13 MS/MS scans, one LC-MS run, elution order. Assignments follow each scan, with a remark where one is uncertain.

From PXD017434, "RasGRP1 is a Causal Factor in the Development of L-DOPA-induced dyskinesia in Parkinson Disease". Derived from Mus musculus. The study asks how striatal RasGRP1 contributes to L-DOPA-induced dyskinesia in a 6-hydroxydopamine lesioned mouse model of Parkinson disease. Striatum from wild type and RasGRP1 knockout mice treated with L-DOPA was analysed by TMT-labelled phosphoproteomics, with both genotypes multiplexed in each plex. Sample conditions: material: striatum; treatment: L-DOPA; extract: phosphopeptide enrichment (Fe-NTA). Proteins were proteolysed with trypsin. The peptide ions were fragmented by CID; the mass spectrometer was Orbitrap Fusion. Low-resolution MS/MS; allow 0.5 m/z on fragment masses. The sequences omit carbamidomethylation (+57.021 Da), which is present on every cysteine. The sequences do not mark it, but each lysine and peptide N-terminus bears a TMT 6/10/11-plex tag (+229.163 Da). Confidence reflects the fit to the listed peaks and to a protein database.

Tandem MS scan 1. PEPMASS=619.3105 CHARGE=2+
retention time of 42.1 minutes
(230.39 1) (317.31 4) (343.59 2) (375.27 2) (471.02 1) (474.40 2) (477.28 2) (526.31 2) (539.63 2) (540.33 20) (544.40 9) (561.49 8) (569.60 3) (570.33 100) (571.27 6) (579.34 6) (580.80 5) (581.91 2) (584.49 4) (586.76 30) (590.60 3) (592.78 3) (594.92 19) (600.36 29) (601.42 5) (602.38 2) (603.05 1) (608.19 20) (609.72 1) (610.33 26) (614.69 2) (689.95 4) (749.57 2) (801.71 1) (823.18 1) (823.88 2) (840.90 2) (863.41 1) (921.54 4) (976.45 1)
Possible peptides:
1) SPGS(ph)PQLSR, almost certain, 99%
Fragment ions:
317.31 → b1
540.33 → b4-H3PO4
570.33 → parent-H3PO4^2
600.36 → y5
601.42 → y5+i
610.33 → parent-H2O^2
921.54 → y8

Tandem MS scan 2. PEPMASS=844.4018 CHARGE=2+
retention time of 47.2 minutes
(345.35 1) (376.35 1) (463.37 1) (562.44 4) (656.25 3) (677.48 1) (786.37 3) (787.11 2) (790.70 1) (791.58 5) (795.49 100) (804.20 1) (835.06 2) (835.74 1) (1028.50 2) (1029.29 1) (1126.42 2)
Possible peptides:
1) DQGGS(ph)QEDVSK, almost certain, 99%
Fragment ions:
376.35 → y1
463.37 → y2
562.44 → y3
656.25 → b5-H3PO4
677.48 → y4
795.49 → parent-H3PO4^2
1028.50 → b8-H3PO4

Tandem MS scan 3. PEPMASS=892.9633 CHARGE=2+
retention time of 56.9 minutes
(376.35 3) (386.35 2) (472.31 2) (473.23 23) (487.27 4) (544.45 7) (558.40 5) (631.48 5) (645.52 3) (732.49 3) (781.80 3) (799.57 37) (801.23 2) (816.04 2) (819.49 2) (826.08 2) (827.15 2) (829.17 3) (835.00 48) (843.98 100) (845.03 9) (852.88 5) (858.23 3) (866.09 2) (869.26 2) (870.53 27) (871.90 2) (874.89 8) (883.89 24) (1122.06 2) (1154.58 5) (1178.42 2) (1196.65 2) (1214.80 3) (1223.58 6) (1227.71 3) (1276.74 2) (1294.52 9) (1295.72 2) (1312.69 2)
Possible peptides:
1) GVTASSSS(ph)PASAPK, highly likely, 95%
Fragment ions:
376.35 → y1
386.35 → b2
473.23 → y2
487.27 → b3
544.45 → y3
558.40 → b4
631.48 → y4
645.52 → b5
732.49 → b6
799.57 → y6
819.49 → b7
843.98 → parent-H3PO4^2
883.89 → parent-H2O^2
1154.58 → b10
1214.80 → b12-H3PO4
1223.58 → b11-H2O
1227.71 → y10
1294.52 → b12-H2O
1312.69 → b12

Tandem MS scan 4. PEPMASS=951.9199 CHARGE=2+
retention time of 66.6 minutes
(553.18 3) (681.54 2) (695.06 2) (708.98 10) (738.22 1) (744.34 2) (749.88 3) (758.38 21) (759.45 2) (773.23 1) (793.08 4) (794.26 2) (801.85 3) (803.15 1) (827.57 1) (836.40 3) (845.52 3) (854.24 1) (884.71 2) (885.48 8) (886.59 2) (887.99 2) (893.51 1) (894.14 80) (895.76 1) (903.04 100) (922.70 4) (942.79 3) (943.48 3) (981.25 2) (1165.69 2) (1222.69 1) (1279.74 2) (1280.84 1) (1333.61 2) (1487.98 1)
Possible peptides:
1) WHQLQNENHVSS(ph)D, about even, 50%
2) WHQLQNENHVS(ph)SD, about even, 45%
These differ only in where the modification sits.
Fragment ions for the first candidate:
553.18 → b2
708.98 → b9^2
744.34 → y12^2
758.38 → b10^2
836.40 → b12-H3PO4^2
885.48 → b12^2
903.04 → parent-H3PO4^2
922.70 → b5
1165.69 → b7
1279.74 → b8
1280.84 → b8+i

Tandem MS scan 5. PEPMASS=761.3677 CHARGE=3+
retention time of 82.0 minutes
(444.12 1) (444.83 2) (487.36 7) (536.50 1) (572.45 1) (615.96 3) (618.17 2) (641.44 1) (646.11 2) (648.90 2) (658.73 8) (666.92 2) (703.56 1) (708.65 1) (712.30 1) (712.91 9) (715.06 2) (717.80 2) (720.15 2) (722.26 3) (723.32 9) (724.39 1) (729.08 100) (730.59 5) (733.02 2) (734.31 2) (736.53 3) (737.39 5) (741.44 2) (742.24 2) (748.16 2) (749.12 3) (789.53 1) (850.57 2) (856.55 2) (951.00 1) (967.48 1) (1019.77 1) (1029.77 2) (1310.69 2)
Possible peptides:
1) RGES(ph)LDNLDSQRPGSWR, highly likely, 85%
Fragment ions:
658.73 → y11^2
722.26 → b4-NH3
729.08 → parent-H3PO4^3
741.44 → y6-NH3

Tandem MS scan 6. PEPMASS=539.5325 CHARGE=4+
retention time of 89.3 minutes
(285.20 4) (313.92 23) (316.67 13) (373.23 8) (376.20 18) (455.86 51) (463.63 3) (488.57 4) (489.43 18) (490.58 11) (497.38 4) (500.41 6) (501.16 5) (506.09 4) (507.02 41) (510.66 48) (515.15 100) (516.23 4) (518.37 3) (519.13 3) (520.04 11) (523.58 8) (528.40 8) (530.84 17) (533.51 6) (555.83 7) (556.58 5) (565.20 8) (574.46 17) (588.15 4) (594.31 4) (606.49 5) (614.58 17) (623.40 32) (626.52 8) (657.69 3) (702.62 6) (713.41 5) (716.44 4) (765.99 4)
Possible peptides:
1) RYT(ph)LTEGDFHHLK, almost certain, 98%
Fragment ions:
313.92 → y3^2
316.67 → b3-H3PO4^2
373.23 → b4-H3PO4^2
376.20 → y1
455.86 → y5^2
488.57 → b6-H3PO4^2
489.43 → y2
510.66 → b10^3
515.15 → parent-H3PO4^4
528.40 → b6-H2O^2
574.46 → b8-H3PO4^2
606.49 → y8^2
614.58 → b8-H2O^2
623.40 → b8^2
626.52 → y3
716.44 → b10-H3PO4^2

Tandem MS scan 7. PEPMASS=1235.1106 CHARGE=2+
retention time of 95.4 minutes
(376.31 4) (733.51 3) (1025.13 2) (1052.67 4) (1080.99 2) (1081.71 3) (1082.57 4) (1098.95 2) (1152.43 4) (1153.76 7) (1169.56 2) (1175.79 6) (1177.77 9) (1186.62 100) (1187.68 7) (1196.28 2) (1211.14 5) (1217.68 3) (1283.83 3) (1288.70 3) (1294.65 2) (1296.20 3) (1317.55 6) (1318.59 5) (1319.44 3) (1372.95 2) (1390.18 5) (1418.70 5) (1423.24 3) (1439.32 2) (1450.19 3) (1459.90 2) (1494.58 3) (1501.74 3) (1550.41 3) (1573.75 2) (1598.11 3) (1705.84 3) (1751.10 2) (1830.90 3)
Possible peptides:
1) RQSES(ph)IAAPPVASEDMDK, about even, 45%
2) RQS(ph)ESIAAPPVASEDMDK, about even, 45%
These differ only in where the modification sits.
Fragment ions for the first candidate:
376.31 → y1
1081.71 → b7
1152.43 → b8
1317.55 → y10
1418.70 → b12-H3PO4
1459.90 → y12
1830.90 → b15-NH3

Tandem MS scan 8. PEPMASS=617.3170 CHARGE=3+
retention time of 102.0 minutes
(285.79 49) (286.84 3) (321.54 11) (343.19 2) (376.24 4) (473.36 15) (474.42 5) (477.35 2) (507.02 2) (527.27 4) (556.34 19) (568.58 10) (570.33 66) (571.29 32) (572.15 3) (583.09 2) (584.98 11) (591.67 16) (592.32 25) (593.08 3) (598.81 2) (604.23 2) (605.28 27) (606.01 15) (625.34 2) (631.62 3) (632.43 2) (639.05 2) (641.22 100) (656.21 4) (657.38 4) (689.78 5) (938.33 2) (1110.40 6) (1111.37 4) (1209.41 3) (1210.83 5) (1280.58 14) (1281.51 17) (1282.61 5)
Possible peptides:
1) DLS(ph)PSEGDVAPPK, almost certain, 98%
Fragment ions:
285.79 → y3^2
321.54 → y4^2
376.24 → y1
473.36 → y2
474.42 → y2+i
527.27 → b3-H3PO4
570.33 → y3
571.29 → y3+i
584.98 → parent-H3PO4^3
591.67 → b10-H3PO4^2
605.28 → b9^2
625.34 → b3
641.22 → b10^2 or y4
689.78 → b11^2
938.33 → b6
1110.40 → b8
1111.37 → b8+i
1209.41 → b9
1280.58 → b10

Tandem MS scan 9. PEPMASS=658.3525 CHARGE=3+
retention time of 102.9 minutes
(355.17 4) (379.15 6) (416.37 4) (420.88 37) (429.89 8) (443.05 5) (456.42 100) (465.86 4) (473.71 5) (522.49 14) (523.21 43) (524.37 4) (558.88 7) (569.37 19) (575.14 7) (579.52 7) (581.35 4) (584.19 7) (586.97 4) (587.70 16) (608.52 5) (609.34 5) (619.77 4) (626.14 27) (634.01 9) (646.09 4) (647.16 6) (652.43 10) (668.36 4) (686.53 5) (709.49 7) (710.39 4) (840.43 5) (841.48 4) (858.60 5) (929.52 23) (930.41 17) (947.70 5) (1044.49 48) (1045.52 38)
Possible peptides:
1) ASQGLATAPAS(ph)PPVLQR, highly likely, 90%
Fragment ions:
416.37 → y3
456.42 → b8-H2O^2
523.21 → y9^2
584.19 → b11-H3PO4^2
626.14 → parent-H3PO4^3
686.53 → b5
709.49 → y6
710.39 → y6+i
858.60 → b7
929.52 → b8
930.41 → b8+i
947.70 → y8
1044.49 → y9
1045.52 → y9+i

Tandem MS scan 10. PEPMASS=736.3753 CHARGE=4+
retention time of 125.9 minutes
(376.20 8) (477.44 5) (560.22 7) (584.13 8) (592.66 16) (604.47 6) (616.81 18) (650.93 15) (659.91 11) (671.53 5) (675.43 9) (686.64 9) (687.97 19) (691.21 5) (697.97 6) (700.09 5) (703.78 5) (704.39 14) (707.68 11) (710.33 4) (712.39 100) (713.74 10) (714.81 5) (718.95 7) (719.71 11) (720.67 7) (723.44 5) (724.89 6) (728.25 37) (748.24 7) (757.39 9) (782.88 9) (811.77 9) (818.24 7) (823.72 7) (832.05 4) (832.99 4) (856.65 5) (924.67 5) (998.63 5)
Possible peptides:
1) LDNVGETRS(ph)PQDRS(ph)PILAEVK, more likely than not, 80%
2) LDNVGET(ph)RSPQDRS(ph)PILAEVK, less likely, 15%
These differ only in where the modification sits.
Fragment ions for the first candidate:
376.20 → y1
592.66 → b9-H3PO4^2
604.47 → y3
671.53 → b4
675.43 → y4
728.25 → b5
782.88 → y11^2
811.77 → b12^2
998.63 → y7

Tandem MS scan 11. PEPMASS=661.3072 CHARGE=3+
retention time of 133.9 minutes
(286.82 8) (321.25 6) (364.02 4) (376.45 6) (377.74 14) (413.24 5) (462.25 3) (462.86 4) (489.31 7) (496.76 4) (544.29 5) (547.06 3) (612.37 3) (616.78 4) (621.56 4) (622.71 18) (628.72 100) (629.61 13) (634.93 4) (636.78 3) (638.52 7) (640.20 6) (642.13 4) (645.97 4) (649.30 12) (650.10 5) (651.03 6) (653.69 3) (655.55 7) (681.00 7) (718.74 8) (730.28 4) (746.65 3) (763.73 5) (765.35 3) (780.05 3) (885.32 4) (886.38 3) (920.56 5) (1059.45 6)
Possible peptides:
1) RADS(ph)LASSTEMAMFR, almost certain, 99%
Fragment ions:
286.82 → b3^2
321.25 → b4-H3PO4^2
377.74 → b5-H3PO4^2
413.24 → b6-H3PO4^2
462.25 → b6^2
544.29 → a3
622.71 → y11^2
628.72 → parent-H3PO4^3
681.00 → b11-H3PO4^2
765.35 → b12^2
885.32 → y7
886.38 → y7+i
1059.45 → y9

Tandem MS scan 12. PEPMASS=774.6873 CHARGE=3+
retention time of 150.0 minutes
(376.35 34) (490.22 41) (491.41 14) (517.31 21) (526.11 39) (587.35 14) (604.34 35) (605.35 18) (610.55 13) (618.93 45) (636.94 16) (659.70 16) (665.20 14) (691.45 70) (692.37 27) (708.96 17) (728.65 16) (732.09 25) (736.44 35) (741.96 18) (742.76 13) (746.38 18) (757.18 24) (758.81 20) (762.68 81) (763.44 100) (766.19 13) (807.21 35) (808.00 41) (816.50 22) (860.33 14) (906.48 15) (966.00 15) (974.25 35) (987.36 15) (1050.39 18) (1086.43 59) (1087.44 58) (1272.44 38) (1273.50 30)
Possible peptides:
1) SSDS(ph)WDVWGSGSASNNK, about even, 45%
2) SS(ph)DSWDVWGSGSASNNK, less likely, 35%
3) S(ph)SDSWDVWGSGSASNNK, less likely, 20%
These differ only in where the modification sits.
Fragment ions for the first candidate:
376.35 → y1
490.22 → y2
491.41 → y2+i
526.11 → y9^2
587.35 → y3-NH3
604.34 → y3
605.35 → y3+i
618.93 → y10^2
636.94 → b8^2
665.20 → b9^2
691.45 → y4
692.37 → y4+i
708.96 → b10^2
732.09 → b12-H3PO4^2
762.68 → y5
816.50 → b13^2
860.33 → b14^2
906.48 → y7
974.25 → b16^2
987.36 → b6
1050.39 → y9
1086.43 → b7
1272.44 → b8
1273.50 → b8+i

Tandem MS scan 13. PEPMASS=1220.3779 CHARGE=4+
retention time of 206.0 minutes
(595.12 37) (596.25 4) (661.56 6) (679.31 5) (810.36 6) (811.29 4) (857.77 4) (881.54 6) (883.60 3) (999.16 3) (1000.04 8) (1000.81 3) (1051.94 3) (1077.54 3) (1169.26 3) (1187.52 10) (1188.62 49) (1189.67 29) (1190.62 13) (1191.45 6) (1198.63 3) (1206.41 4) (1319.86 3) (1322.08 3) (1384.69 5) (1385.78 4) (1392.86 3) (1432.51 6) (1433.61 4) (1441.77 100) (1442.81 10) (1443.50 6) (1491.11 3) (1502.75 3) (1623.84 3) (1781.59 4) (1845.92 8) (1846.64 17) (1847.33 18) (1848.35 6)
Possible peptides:
1) SQQQKPEEEAVSSSQS(ph)PTATEIPGPLGSGLMPPLPFFNK, less likely, 30%
2) SQQQKPEEEAVSSS(ph)QSPTATEIPGPLGSGLMPPLPFFNK, less likely, 5%
3) SQQQKPEEEAVSS(ph)SQSPTATEIPGPLGSGLMPPLPFFNK, less likely, 5%
These differ only in where the modification sits.
Fragment ions for the first candidate:
595.12 → y8^2
881.54 → y5
1188.62 → y8
1189.67 → y8+i
1384.69 → b21^2
1491.11 → y27-H3PO4^2
1845.92 → b31^2